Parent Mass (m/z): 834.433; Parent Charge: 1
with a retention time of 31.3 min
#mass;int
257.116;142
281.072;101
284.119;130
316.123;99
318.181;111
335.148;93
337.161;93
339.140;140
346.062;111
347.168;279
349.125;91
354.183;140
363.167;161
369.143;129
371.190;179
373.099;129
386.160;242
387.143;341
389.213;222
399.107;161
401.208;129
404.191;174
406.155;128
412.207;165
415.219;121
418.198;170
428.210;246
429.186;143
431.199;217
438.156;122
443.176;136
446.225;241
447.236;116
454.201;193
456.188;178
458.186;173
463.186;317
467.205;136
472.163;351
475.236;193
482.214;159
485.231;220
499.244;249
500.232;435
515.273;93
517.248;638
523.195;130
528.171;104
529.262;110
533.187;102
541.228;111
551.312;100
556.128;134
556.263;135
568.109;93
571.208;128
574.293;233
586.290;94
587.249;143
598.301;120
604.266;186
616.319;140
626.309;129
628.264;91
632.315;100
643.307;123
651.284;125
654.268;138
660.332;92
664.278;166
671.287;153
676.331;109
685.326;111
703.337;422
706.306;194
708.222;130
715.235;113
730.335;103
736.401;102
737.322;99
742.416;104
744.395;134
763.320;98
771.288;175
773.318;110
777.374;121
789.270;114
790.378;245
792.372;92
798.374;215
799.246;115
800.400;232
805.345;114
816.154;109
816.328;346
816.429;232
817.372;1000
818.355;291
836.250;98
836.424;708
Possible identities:
1. FAVQQEL	about even, 60%
2. FAVAGQEL	less likely, 25%
Matched peaks, taking the likeliest candidate: 389.21 (y3); 517.25 (y4); 616.32 (y5); 318.18 (b3); 446.23 (b4); 574.29 (b5); 703.34 (b6); 371.19 (y3-H2O); 499.24 (y4-H2O); 500.23 (y4-NH3); 598.30 (y5-H2O); 428.21 (b4-H2O); 556.26 (b5-H2O); 685.33 (b6-H2O); 816.43 (p-H2O); 817.37 (p-NH3); 447.24 (b4 M+1)

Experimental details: Taxon: Homo sapiens. Experimental condition: material: pleural effusion cells; clinical group: epithelioid malignant pleural mesothelioma; extract: HLA class I peptides (W6/32 immunoprecipitation). The samples were not digested with a protease. The mass spectrometer was Bruker Daltonics timsTOF series.